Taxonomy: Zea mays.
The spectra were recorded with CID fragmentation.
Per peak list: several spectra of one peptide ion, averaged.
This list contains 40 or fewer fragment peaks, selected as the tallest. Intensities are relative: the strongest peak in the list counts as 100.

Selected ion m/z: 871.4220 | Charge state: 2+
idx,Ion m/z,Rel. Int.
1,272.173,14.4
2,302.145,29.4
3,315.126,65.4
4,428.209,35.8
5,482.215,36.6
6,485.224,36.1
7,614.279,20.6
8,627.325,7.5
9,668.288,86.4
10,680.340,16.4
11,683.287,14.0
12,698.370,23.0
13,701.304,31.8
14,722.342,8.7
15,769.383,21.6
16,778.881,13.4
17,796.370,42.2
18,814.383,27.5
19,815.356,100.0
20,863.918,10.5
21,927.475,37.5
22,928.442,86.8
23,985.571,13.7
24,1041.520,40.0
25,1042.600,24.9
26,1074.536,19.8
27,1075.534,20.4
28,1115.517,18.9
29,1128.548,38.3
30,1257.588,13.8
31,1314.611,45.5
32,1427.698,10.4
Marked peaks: 482.22 (y3 +FC(+57.02)R), 668.29 (y4 +W), 815.36 (y5 +F), 928.44 (y6 +L), 1041.52 (y7 +I), 1128.55 (y8 +S), 1257.59 (y9 +E), 1314.61 (y10 +G), 1427.70 (y11 +L), 315.13 (b3 +ADQ), 428.21 (b4 +L), 485.22 (b5 +G), 614.28 (b6 +E), 701.30 (b7 +S), 814.38 (b8 +I), 927.48 (b9 +L), 1074.54 (b10 +F), 769.38 (y12-H2O++), 683.29 (b7-H2O), 796.37 (b8-H2O), 1075.53 (b10 iso1)
Hits:
1. ADQLGESILFWFC(+57.02)R (confidence 0.99)
Modified residues: carbamidomethylation on C13 | Molecular formula: C80H116N20O22S | Matched intensity: 82% | Residues whose order the peaks leave open: A1-Q3, F12-R14